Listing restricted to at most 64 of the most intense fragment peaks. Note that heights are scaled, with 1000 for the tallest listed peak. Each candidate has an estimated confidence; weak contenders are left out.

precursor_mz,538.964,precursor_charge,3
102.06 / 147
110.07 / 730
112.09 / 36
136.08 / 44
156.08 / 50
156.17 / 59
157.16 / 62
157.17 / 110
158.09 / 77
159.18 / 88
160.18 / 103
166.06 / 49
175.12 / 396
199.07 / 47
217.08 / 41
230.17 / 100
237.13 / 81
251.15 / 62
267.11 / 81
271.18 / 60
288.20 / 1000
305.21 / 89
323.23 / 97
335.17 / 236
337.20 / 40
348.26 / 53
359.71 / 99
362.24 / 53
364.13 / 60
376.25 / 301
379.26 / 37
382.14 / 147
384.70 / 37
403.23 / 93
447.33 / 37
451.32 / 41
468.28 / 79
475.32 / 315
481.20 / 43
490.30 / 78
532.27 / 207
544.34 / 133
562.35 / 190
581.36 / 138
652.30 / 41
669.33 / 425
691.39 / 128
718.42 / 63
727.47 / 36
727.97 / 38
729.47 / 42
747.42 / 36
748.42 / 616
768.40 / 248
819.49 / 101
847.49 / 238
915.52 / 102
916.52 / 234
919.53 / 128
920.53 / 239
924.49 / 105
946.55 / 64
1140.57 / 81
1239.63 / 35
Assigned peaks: 102.06 = E immonium; 110.07 = H immonium; 112.09 = R-NH3 immonium; 158.09 = y1-NH3; 175.12 = y1; 199.07 = int(SE-H2O); 217.08 = int(SE); 237.13 = int(VH); 267.11 = int(HE); 271.18 = y2-NH3; 288.20 = y2; 305.21 = intact tag; 335.17 = y5++; 348.26 = a1; 364.13 = int(HED-H2O); 376.25 = b1; 382.14 = int(HED); 384.70 = y6++; 403.23 = y3; 447.33 = a2; 475.32 = b2; 481.20 = int(VHED); 532.27 = y4; 544.34 = b3-H2O; 562.35 = b3; 652.30 = y5-NH3; 669.33 = y5; 691.39 = b4; 748.42 = b5; 768.40 = y6; 819.49 = a6; 847.49 = b6; 924.49 = y8; 946.55 = b7; 1140.57 = y10; 1239.63 = y11
ID: [TMTpro]-AVSEGVVHEDLR (confidence 0.99)
Modified residues: a TMTpro tag on the N-terminus
Explained intensity: 74%
Cleavages seen: 11 of 11
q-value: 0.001
Protein match: Nucleolar protein 56 (NOP56, O00567)
Position in protein: 66-77
Observed mass: 1613.870 Da
Cleavage: one end was not made by the enzyme
Residues whose order the peaks leave open: none

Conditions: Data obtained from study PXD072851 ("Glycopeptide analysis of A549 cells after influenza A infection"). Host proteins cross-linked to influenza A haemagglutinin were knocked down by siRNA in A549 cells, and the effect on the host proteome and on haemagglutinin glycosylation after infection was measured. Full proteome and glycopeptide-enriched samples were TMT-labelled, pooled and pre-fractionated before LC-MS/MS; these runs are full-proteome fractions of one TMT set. Conditions of this sample: organism: Homo sapiens; influenza A virus; strain: A549; material: cells; fraction: F14. The peptides result from digestion with trypsin. Fragmented by HCD.